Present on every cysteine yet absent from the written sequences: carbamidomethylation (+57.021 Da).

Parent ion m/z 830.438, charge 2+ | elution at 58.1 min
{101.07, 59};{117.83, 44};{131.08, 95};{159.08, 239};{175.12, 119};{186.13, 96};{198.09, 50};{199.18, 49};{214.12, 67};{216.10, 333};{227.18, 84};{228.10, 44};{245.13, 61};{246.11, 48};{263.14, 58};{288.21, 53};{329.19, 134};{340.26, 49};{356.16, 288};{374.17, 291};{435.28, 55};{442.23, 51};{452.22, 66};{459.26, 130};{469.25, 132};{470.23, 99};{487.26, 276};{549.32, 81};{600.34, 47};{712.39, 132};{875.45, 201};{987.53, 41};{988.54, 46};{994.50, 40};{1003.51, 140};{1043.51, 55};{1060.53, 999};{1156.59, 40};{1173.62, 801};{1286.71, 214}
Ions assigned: 175.12: y1 +R, 288.21: y2 +L, 435.28: y3 +F, 549.32: y4 +N, 712.39: y5 +Y, 875.45: y6 +Y, 1003.51: y7 +Q, 1060.53: y8 +G, 1173.62: y9 +I, 1286.71: y10 +I, 159.08: b2 +SA, 246.11: b3 +S, 374.17: b4 +Q, 487.26: b5 +I, 600.34: b6 +I, 1043.51: y8-NH3, 1156.59: y9-NH3, 228.10: b3-H2O, 356.16: b4-H2O, 469.25: b5-H2O, 470.23: b5-NH3, 131.08: a2, 459.26: a5, 198.09: SQ-H2O internal, 199.18: II-CO internal, 216.10: SQ internal, 227.18: II internal, 329.19: SQI internal, 101.07: immonium Q
Ranked matches:
#1 SASQIIGQYYNFLR 0.99
Modified residues: none
Elemental formula: C76H114N20O22
Monoisotopic mass: 1658.8417 Da
Matched intensity: 90%
Backbone bonds with an ion: 12 of 13
Protein: Glutamate decarboxylase (RAK27_01765, A0AAW9K1S3)
Position in protein: 322-335
Precursor neutral mass: 1658.861 Da
Order not shown by the fragments: S1-A2

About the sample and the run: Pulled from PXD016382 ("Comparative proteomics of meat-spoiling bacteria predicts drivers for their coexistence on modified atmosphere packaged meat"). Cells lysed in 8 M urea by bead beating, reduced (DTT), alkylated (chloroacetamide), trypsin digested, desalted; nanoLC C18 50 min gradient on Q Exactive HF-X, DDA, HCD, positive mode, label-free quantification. Sample conditions: material: bacterial cells; medium: meat simulation medium; time: exponential growth phase. Digestion enzyme: trypsin. Spectra were acquired by HCD fragmentation; the instrument was Q Exactive HF-X.